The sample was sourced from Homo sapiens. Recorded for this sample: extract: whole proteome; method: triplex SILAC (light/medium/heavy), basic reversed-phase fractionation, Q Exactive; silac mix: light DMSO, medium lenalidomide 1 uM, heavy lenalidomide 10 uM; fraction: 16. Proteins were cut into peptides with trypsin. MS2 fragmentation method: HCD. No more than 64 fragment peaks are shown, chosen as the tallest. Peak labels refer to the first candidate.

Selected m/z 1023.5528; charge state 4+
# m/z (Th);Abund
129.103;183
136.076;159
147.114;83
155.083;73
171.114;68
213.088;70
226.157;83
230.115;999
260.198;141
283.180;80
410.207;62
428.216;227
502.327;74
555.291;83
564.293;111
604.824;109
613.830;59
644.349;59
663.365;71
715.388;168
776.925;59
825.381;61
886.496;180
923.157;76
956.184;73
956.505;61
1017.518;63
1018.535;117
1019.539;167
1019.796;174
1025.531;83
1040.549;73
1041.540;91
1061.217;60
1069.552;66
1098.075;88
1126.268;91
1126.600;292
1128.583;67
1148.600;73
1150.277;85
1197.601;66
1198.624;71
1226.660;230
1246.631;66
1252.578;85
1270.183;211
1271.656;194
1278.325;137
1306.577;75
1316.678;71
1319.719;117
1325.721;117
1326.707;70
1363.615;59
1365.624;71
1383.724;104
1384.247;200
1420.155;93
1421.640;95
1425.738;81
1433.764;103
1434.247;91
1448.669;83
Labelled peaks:
y1 +K: 147.114
y2 +I: 260.198
y4 +IE: 502.327
y8: 886.496
y9 +M: 1017.518
y19 2+: 1041.540
y20 2+ +I: 1098.075
y24 2+: 1270.183
y25 2+ +V: 1319.719
y26 2+ +Q: 1383.724
y32 3+: 1126.268
b5: 644.349
b6 +A: 715.388
b9 +PVE: 1040.549
b10 2+ +S: 564.293
b11 +V: 1226.660
b11 2+: 613.830
b12 +V: 1325.721
b12 2+: 663.365
b14 2+ +QV: 776.925
b29 3+: 1025.531
y1-H2O: 129.103
y10-NH3: 1128.583
b10-H2O 2+: 555.291
b11-H2O 2+: 604.824
y32 3+ isotope: 1126.600
Assignment: KILC[Carbamidomethyl]EAPVESVVQVSGTVISRPAGQENPKMPTGEIEIK (prob. 0.90)
Molecular formula: C177H300N48O58S2
Bonds covered: 15 of 37
Protein: Aspartate--tRNA ligase, mitochondrial (DARS2, Q6PI48)
Taxon: Homo sapiens
Measured neutral mass: 4090.182 Da
Stretches of unproven order: K1-E5, P7-E9, S15-V18, S20-K29, P31-E34, I35-E36